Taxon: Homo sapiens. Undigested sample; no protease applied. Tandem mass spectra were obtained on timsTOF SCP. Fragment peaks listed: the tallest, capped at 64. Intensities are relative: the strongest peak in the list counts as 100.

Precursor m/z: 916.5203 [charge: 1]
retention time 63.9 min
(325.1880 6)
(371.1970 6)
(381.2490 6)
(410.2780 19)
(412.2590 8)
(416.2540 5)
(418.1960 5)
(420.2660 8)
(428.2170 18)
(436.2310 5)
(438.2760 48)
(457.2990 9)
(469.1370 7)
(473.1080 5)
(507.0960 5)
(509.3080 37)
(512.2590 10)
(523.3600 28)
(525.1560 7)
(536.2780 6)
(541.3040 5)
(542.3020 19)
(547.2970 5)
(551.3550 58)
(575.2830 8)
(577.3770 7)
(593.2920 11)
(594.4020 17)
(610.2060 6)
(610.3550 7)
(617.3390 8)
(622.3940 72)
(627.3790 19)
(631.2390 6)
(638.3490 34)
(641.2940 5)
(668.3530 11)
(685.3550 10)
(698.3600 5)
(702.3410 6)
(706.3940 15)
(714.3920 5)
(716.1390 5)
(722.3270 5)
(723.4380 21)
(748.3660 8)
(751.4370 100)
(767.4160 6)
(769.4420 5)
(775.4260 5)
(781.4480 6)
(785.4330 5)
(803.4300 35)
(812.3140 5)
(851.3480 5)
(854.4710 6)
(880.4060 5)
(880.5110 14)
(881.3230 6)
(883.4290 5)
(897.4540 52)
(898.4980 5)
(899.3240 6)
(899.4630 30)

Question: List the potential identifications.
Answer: LPIGGLAEF
Chance of being right: 0.99

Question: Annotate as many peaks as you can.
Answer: internal PIGG 325.1880, internal GLAE 371.1970, b4 381.2490, a5 410.2780, b5-18 420.2660, b5 438.2760, internal PIGGLA 509.3080, a6 523.3600, y5 536.2780, b6 551.3550, y6-18 575.2830, y6 593.2920, a7 594.4020, b7 622.3940, y7 706.3940, a8 723.4380, b8 751.4370, y8-18 785.4330, y8 803.4300, p-18 898.4980

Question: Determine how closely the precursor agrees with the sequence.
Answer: By calculation the m/z is 916.5138, which means an error of +7.0 ppm.

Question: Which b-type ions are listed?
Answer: b4, b5, b6, b7 and b8.